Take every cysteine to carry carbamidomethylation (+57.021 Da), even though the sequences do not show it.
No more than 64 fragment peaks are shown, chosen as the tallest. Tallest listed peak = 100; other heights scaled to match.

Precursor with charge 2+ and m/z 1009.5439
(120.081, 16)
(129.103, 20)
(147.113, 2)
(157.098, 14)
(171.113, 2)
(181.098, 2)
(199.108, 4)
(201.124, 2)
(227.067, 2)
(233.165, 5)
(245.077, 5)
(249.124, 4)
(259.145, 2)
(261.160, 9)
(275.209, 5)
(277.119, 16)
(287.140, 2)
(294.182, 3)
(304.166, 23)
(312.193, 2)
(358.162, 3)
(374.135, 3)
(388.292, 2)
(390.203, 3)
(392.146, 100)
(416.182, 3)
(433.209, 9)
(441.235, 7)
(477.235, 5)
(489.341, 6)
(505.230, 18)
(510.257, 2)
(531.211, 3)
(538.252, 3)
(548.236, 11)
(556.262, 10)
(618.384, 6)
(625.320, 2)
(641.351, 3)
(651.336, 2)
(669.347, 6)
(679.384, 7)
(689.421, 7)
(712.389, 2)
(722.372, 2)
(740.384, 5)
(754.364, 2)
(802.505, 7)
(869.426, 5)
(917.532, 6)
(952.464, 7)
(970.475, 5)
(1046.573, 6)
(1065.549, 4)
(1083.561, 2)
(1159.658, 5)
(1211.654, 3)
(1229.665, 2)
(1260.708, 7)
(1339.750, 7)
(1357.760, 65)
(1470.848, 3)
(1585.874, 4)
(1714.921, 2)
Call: [+43.0058]-IFEDIPTLEDLAETLKK - 99%
PTMs: carbamylation on the N-terminus
Molecular formula: C91H148N20O31
Theoretical neutral mass: 2017.0619 Da
Mass error: +5.6 ppm
Cleavages seen: 16 of 16
Species: Homo sapiens
Precursor neutral mass: 2017.073 Da
Residues the ladder does not order: none
Fragment assignments:
(120.081, 16) immonium F
(129.103, 20) a1
(147.113, 2) y1
(157.098, 14) b1
(171.113, 2) internal PT-28
(181.098, 2) internal PT-18
(199.108, 4) internal PT
(201.124, 2) unknown
(227.067, 2) internal ED-18
(233.165, 5) unknown
(245.077, 5) internal ED
(249.124, 4) internal FE-28
(259.145, 2) unknown
(261.160, 9) unknown
(275.209, 5) y2
(277.119, 16) internal FE
(287.140, 2) unknown
(294.182, 3) internal IPT-18
(304.166, 23) b2
(312.193, 2) internal IPT
(358.162, 3) internal EDI
(374.135, 3) internal FED-18
(388.292, 2) y3
(390.203, 3) unknown
(392.146, 100) internal FED
(416.182, 3) unknown
(433.209, 9) b3
(441.235, 7) internal PTLE
(477.235, 5) unknown
(489.341, 6) y4
(505.230, 18) internal FEDI
(510.257, 2) unknown
(531.211, 3) unknown
(538.252, 3) unknown
(548.236, 11) b4
(556.262, 10) internal PTLED
(618.384, 6) y5
(625.320, 2) unknown
(641.351, 3) unknown
(651.336, 2) unknown
(669.347, 6) internal PTLEDL
(679.384, 7) y12^2
(689.421, 7) y6
(712.389, 2) unknown
(722.372, 2) unknown
(740.384, 5) unknown
(754.364, 2) unknown
(802.505, 7) y7
(869.426, 5) unknown
(917.532, 6) y8
(952.464, 7) unknown
(970.475, 5) unknown
(1046.573, 6) y9
(1065.549, 4) unknown
(1083.561, 2) unknown
(1159.658, 5) y10
(1211.654, 3) unknown
(1229.665, 2) unknown
(1260.708, 7) y11
(1339.750, 7) y12-18
(1357.760, 65) y12
(1470.848, 3) y13
(1585.874, 4) y14
(1714.921, 2) y15

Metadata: The sample material stems from Homo sapiens. Sample details: clinical group: histologically normal; time: adult; material: natural killer cells; extract: basic reversed-phase peptide fractionation; method: basic reversed-phase fractionation, LTQ Orbitrap Elite; fraction: 28. Peptides were produced with trypsin as the protease. Fragmentation used: HCD.